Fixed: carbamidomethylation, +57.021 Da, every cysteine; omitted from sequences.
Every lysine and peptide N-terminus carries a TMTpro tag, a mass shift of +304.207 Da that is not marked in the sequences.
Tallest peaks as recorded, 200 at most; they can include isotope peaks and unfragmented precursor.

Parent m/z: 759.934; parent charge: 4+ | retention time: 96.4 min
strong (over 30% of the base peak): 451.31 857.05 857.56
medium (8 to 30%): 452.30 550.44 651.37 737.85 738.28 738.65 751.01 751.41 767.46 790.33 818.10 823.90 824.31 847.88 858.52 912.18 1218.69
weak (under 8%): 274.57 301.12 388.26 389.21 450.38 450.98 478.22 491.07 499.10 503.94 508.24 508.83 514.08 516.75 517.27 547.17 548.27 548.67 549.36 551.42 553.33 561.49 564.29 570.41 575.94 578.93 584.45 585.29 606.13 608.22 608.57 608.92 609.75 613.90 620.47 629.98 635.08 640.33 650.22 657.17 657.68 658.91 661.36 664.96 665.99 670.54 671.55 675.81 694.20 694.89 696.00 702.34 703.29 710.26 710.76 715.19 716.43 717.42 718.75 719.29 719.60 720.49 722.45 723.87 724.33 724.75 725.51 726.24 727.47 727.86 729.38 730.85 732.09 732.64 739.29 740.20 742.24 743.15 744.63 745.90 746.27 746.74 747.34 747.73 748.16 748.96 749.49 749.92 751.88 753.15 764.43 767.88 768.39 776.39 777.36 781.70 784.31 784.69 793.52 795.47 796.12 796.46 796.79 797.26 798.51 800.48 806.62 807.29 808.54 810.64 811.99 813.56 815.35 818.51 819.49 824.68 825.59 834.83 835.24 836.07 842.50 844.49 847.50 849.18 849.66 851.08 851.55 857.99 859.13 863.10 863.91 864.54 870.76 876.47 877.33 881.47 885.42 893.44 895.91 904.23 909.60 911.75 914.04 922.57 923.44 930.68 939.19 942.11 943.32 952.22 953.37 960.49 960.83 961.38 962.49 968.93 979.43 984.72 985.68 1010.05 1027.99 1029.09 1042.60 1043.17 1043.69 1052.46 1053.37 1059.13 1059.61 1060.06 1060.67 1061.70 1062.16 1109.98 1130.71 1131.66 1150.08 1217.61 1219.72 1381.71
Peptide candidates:
* KVAVVLMDTQGAFDSQSTVK 99%
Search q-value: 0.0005
Protein: Atlastin-3 (ATL3, Q6DD88)
Organism: Homo sapiens
Neutral mass: 3035.707 Da
Residues whose order the peaks leave open: K1-L6, M7-Q10, G11-Q16
Peak annotations:
  451.31 y_1
  452.30 y_1 13C
  550.44 y_2
  551.42 y_2 13C
  651.37 y_3
  738.28 y_4
  847.88 b_10^2
  1218.69 b_6
  1219.72 b_6 13C

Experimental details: organism=Homo sapiens. Conditions of this sample: material: cultured cells; mixed conditions: mesothelioma patient-derived cell lines 7T, 8T, 13T and healthy primary control cells. The peptides come from proteins digested with trypsin. Instrument = Orbitrap Fusion Lumos; fragmentation = CID. Expect fragment mass errors of up to 0.5 m/z.